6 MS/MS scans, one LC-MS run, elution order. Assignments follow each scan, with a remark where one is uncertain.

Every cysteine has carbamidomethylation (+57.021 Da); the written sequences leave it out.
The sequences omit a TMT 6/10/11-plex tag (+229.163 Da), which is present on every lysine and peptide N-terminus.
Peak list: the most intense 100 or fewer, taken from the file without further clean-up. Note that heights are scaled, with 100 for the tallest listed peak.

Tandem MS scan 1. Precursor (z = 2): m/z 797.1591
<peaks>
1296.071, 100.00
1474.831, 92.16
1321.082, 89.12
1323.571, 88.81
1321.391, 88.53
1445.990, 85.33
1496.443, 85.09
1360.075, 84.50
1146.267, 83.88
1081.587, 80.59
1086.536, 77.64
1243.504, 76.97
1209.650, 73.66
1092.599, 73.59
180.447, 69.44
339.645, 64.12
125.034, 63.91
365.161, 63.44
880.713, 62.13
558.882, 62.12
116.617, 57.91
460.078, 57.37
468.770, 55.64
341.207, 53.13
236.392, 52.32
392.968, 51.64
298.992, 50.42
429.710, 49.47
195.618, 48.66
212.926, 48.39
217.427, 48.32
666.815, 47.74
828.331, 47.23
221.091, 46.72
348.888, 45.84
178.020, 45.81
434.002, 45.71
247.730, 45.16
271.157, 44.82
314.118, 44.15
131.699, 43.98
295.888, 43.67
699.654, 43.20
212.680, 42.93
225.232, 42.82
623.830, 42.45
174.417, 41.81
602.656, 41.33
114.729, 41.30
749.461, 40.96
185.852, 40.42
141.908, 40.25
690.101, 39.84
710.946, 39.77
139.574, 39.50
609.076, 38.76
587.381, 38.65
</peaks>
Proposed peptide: unassigned

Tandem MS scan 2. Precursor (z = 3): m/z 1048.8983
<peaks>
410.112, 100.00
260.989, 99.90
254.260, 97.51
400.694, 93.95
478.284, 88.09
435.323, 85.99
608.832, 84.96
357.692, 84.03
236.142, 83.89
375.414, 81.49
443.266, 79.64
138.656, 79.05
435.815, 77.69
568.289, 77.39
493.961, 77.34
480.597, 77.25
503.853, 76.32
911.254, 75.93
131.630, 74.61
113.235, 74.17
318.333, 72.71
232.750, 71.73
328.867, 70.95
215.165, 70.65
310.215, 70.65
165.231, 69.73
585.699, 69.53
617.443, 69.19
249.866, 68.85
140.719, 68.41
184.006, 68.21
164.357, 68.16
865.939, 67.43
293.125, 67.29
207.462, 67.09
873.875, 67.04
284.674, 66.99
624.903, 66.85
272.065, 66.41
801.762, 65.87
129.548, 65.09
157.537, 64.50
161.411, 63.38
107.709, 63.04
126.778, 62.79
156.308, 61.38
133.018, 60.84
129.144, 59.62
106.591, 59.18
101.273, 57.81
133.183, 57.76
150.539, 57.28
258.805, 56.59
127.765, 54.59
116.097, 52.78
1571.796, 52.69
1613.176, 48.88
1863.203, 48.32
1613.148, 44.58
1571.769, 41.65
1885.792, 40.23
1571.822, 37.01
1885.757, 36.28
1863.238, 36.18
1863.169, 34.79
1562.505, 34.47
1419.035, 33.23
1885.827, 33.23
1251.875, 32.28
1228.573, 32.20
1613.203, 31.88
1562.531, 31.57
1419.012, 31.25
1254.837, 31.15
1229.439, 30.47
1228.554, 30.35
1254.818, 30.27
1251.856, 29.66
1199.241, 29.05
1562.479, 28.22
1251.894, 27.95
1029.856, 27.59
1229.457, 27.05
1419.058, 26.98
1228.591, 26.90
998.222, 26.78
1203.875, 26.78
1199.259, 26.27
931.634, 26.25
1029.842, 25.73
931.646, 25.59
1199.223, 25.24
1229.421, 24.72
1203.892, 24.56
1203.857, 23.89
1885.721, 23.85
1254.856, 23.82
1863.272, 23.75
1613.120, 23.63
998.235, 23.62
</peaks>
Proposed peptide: no peptide assigned

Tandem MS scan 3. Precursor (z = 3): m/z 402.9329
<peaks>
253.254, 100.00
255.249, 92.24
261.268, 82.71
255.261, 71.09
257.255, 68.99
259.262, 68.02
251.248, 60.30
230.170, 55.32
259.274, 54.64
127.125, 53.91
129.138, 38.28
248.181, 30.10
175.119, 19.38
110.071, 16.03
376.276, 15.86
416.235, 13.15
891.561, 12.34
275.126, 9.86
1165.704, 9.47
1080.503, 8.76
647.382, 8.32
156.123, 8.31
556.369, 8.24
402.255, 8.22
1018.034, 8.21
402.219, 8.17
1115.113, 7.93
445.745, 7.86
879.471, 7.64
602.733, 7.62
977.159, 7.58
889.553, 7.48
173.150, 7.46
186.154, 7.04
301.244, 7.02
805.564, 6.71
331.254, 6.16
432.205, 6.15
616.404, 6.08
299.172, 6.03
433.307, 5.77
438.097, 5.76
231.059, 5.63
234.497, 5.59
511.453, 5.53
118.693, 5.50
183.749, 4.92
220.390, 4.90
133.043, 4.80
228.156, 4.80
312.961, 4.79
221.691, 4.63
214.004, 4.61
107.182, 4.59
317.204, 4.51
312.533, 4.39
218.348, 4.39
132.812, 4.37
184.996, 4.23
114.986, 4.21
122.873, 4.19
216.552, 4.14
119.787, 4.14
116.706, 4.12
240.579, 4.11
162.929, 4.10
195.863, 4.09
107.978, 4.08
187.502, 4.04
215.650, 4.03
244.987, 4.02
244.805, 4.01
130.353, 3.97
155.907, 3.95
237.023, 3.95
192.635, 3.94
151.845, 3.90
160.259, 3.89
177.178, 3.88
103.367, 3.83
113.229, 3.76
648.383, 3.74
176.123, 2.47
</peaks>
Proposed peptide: none found

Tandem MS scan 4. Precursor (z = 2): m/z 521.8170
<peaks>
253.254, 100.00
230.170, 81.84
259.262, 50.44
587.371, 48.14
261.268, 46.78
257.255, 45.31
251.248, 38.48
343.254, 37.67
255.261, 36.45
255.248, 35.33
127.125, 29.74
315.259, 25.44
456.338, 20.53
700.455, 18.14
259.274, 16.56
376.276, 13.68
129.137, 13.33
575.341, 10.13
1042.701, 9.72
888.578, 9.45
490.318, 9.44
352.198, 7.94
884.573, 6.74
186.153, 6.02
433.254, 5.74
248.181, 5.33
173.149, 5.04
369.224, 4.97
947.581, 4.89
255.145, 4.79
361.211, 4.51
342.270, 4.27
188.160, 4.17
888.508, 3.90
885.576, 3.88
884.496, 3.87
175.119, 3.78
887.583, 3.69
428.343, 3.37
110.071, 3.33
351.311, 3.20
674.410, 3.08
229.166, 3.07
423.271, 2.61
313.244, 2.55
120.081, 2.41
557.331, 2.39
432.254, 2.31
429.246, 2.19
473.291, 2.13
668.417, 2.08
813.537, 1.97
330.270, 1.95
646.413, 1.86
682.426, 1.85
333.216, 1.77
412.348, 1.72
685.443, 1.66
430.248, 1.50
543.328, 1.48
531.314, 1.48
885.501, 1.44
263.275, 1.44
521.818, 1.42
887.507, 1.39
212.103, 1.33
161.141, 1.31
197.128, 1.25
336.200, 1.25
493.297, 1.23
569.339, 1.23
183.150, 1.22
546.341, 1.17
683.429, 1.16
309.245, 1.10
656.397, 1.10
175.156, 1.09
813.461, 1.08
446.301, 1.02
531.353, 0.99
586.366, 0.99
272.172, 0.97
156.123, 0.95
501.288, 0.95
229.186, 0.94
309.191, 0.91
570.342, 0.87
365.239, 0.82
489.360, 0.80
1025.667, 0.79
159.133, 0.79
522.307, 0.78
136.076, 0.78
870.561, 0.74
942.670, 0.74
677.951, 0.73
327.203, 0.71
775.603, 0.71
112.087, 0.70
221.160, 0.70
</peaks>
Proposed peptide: MITVPPR [0.70]; else anything else [0.30]
Annotated peaks:
175.119: y1
272.172: y2
369.224: y3
569.339: y5
682.426: y6
361.211: b1
575.341: b3
674.410: b4
255.145: y2-NH3
352.198: y3-NH3
557.331: b3-H2O
656.397: b4-H2O
333.216: a1
446.301: a2
646.413: a4
521.818: p²⁺
112.087: Imm-R-NH3
230.170: tag ion
127.125: reporter
129.137: reporter
570.342: y5 isotope
683.429: y6 isotope

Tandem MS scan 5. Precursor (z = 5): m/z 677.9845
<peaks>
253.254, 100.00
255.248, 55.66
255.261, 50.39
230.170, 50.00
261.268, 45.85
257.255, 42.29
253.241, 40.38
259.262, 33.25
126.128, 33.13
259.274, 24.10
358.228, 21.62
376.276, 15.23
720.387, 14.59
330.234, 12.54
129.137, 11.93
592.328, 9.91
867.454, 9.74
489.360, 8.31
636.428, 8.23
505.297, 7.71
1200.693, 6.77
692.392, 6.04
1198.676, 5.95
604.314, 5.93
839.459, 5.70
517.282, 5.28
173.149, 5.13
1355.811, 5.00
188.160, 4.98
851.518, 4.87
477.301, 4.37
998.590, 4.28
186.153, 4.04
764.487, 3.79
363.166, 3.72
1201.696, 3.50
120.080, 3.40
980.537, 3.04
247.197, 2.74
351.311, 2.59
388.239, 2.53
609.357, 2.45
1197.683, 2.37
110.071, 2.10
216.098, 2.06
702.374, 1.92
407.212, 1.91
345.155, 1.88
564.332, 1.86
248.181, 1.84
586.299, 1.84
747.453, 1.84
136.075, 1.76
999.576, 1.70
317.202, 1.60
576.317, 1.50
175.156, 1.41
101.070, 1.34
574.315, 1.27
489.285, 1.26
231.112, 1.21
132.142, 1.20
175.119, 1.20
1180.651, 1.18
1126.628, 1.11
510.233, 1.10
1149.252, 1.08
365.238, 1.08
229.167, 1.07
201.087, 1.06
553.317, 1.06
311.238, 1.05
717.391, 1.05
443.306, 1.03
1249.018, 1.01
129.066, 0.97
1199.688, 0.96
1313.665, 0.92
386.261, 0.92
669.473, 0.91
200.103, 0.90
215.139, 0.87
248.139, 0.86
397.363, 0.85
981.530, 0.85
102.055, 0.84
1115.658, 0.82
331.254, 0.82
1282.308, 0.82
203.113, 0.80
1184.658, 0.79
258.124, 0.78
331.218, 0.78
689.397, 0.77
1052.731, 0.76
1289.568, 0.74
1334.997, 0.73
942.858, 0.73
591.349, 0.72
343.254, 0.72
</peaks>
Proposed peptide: no confident match
Seems to contain ions of: QFSQFIK/2 at m/z 678.41, with y1 376.276, y2 489.360, b2 505.297, b3 592.328, y3 636.428, b4 720.387, y4 764.487, y5 851.518, b5 867.454, b6 980.537, y6 998.590

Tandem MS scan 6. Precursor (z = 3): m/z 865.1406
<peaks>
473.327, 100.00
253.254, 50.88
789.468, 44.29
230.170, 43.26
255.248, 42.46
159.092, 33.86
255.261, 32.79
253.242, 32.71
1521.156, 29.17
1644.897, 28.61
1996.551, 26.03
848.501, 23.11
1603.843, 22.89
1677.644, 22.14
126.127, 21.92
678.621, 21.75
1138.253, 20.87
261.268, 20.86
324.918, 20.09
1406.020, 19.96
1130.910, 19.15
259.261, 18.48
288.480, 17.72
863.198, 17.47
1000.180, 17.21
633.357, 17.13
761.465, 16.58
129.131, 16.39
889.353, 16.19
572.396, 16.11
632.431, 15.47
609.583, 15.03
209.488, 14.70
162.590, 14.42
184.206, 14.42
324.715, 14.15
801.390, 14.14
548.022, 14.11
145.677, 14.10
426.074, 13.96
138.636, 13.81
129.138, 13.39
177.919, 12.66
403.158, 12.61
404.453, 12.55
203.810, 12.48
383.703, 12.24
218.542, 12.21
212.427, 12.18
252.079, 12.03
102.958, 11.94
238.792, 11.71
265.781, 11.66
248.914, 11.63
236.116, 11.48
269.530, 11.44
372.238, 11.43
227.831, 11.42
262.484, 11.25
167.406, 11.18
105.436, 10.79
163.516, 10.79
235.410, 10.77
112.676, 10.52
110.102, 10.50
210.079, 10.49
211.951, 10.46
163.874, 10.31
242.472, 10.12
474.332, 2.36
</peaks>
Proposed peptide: FLGIESWPSQYQQDIVPK [0.40]; else anything else [0.60]
Annotated peaks:
473.327: y2
572.396: y3
789.468: b5
159.092: Imm-W
230.170: tag ion
126.127: reporter
129.131: reporter
129.138: reporter
474.332: y2 isotope

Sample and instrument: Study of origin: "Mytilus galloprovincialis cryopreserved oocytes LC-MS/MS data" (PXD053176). Organism: Mytilus galloprovincialis. Recorded for this sample: material: oocytes; multiplexed conditions: seawater control, DMSO 1.5 M, ethylene glycol 1.5 M, each cryoprotectant with flash freezing or monitored slow freezing; fraction: 7. Protease for the digest: trypsin. The instrument in this experiment was LTQ Orbitrap Elite.